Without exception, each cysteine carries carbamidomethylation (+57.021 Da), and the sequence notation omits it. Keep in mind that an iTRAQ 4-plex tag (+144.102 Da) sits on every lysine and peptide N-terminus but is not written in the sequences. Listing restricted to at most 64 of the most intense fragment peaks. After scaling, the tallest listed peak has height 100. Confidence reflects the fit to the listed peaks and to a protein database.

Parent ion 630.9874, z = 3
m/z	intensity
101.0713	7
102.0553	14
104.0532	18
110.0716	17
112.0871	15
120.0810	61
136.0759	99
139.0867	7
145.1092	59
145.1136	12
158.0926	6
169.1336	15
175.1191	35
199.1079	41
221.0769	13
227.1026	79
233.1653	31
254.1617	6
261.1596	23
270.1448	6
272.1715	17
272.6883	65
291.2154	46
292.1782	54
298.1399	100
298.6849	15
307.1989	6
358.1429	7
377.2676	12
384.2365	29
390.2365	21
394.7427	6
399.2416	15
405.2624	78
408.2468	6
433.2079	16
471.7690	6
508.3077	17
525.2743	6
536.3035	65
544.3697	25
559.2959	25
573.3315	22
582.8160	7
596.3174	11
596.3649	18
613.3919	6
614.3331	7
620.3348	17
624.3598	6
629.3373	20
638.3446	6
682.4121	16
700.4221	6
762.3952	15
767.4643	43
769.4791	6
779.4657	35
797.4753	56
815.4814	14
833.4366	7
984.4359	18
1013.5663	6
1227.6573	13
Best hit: FLMPEAYPSS[Phospho]PRK
Match confidence: 98%
Modified residues: phosphorylation on S10
Molecular formula: C78[13C]6H132N19[15N]2O24PS
Theoretical neutral mass: 1889.9354 Da
Error: +2.6 ppm
Protein match: Signal-induced proliferation-associated 1-like protein 1 (Sipa1l1, Q8C0T5)
Protein's organism: Mus musculus
Residues whose order the peaks leave open: P4-E5, Y7-S10, P11-R12
Fragment assignments:
- 291.2154: y(1)
- 544.3697: y(3)
- 272.6883: y(3) 2+
- 292.1782: b(1)
- 405.2624: b(2)
- 536.3035: b(3)
- 762.3952: b(5)
- 833.4366: b(6)
- 613.3919: y(4)-H3PO4
- 307.1989: y(4)-H3PO4 2+
- 700.4221: y(5)-H3PO4
- 797.4753: y(6)-H3PO4
- 399.2416: y(6)-H3PO4 2+
- 629.3373: y(10)-H3PO4 2+
- 377.2676: a(2)
- 508.3077: a(3)
- 199.1079: internal PE-CO
- 227.1026: internal PE
- 254.1617: internal PR
- 298.1399: internal PEA
- 358.1429: internal MPE
- 102.0553: immonium E
- 104.0532: immonium M
- 112.0871: immonium R-NH3
- 120.0810: immonium F
- 136.0759: immonium Y
- 145.1092: whole tag

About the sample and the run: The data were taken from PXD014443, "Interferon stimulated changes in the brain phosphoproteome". In terms of species, the sample is from Mus musculus. Digestion protease: trypsin. Instrument used: Q Exactive.